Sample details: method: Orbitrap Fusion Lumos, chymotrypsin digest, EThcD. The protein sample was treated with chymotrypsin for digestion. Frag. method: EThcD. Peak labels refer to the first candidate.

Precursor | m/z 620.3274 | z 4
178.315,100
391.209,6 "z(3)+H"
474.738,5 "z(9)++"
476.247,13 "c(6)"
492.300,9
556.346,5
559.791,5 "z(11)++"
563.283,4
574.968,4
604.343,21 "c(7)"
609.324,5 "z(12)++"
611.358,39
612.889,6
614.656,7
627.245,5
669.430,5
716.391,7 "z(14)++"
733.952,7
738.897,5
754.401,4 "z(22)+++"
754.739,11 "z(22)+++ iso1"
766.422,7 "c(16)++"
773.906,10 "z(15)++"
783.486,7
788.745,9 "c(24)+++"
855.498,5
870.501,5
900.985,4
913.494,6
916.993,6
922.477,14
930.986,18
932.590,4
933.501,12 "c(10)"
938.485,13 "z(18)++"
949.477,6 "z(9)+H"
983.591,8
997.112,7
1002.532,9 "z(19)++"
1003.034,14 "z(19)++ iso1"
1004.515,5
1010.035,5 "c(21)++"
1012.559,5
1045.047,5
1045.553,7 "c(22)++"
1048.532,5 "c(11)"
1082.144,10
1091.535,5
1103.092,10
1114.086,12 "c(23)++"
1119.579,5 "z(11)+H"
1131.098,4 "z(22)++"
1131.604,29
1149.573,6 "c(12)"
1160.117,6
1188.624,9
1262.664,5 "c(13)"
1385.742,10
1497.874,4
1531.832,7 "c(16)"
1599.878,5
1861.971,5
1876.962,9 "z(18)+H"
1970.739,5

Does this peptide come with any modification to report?
None.

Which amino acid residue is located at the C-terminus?
Leucine or isoleucine (L/I).

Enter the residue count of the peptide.
25 residues.

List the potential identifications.
* SGGGVTKDITDTLVAVTISEGAHHL 99%

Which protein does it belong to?
Lysosomal Pro-X carboxypeptidase (PRCP, P42785), residues 433 to 457.

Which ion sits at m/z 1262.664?
The ion c(13) accounts for m/z 1262.664: the first 13 residues (SGGGVTKDITDTL), charge 1+.

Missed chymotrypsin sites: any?
The number of missed sites is 1: after L13.

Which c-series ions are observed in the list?
c6, c7, c10, c11, c12, c13, c16, c21, c22, c23 and c24.